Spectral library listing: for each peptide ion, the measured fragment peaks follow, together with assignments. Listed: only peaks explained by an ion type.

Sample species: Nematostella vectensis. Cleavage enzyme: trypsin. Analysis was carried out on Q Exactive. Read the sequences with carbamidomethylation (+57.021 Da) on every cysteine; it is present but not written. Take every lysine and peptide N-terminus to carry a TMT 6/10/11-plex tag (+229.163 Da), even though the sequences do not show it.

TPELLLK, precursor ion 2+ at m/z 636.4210
102.055(6)(imm. E)  199.107(6)(int PE-CO)  227.102(15)(int PE)  230.169(100)(cleaved tag)  303.221(46)(a1+)
331.216(91)(b1+)  340.185(17)(int PEL)  376.274(47)(y1+)  453.269(8)(int PELL)  489.358(35)(y2+)
529.316(4)(a3+)  557.311(19)(b3+)  566.354(3)(int PELLL)  602.441(24)(y3+)  627.412(18)(parent-H2O++)
642.400(4)(a4+)  670.394(19)(b4+)  715.525(21)(y4+)  755.483(3)(a5+)  783.485(19)(b5+)
826.555(2)(y5-H2O+)  844.567(7)(y5+)  896.561(11)(b6+)  941.619(96)(y6+)
How sure: confident